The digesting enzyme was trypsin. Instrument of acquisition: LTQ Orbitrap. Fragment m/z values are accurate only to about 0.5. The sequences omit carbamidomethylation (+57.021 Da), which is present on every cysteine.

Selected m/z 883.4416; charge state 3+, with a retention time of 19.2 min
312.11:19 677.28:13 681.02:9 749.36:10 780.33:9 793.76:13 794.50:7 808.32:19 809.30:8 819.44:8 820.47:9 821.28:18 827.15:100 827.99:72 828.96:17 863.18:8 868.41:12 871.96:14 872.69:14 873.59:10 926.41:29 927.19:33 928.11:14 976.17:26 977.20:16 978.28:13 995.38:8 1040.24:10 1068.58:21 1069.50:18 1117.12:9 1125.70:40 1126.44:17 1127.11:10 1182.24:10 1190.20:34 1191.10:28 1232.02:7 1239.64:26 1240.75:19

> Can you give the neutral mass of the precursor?
2647.303 Da, i.e. (m/z − 1.00728) × 3.

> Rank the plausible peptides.
1. AVVENGQVVVRPMNYLAMSYDHR [confident]

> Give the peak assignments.
y13^2+ or y21^3+ = 827.15 | y19^2+ = 1125.70 | y20^2+ = 1190.20 | y15^2+ = 926.41 | y16^2+ = 976.17 | y21^2+ = 1239.64 | y18^2+ = 1068.58 | y2 = 312.11 | y6 = 808.32 | y20^3+ = 793.76 | y5 = 677.28 | y12^2+ = 749.36 | y17^2+ = 1040.24 | b8-NH3 = 780.33 | b10 = 995.38 | y6 M+1 = 809.30

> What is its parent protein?
Dihydrolipoyllysine-residue succinyltransferase component of 2-oxoglutarate dehydrogenase complex (C0Q88_20115, A0A2N4TM17, Ralstonia pickettii), residues 370 to 392; it is shared, with other genes numbering 2.